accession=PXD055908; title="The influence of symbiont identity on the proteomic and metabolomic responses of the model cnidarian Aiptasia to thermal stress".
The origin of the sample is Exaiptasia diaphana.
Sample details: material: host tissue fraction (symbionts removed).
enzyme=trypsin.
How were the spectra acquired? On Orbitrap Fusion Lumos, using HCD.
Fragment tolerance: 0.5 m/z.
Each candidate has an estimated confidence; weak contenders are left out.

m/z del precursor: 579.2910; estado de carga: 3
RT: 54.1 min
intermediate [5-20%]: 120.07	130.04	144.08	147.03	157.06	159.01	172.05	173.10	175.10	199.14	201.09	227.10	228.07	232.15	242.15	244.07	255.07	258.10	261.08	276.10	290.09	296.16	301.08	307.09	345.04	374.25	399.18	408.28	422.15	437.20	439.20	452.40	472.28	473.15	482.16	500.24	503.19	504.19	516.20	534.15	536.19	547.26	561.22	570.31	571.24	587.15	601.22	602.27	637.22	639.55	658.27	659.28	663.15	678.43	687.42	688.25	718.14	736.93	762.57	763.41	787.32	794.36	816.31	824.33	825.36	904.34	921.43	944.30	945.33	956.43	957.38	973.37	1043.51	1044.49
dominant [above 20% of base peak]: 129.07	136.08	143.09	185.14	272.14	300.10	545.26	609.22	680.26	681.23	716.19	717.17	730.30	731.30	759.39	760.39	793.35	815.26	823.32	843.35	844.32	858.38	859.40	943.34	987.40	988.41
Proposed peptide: ERDDAEVQIAGLYEK
Confidence: 0.90
Next best: REDDAEVQIAGLYEK (0.05)
The order of two neighbouring residues is in doubt.
Modifications: none | Elemental formula: C74H118N20O28 | Calculated mass: 1734.8424 Da | Explained intensity: 28% | Observed mass: 1734.851 Da
Annotated peaks (best match):
y1-H2O: 129.07
immonium Y: 136.08
y1: 147.03
b3(2+): 201.09
a2 or y2-H2O: 258.10
y2: 276.10
b7(2+): 408.28
y3-NH3: 422.15
y3: 439.20
b8(2+): 472.28
b4: 516.20
b5: 587.15
y5: 609.22
y6: 680.26
y6 iso1: 681.23
b6: 716.19
b6 iso1: 717.17
y7: 793.35
y7 iso1: 794.36
b7: 815.26
b7 iso1: 816.31
y8: 921.43
b8: 943.34
b8 iso1: 944.30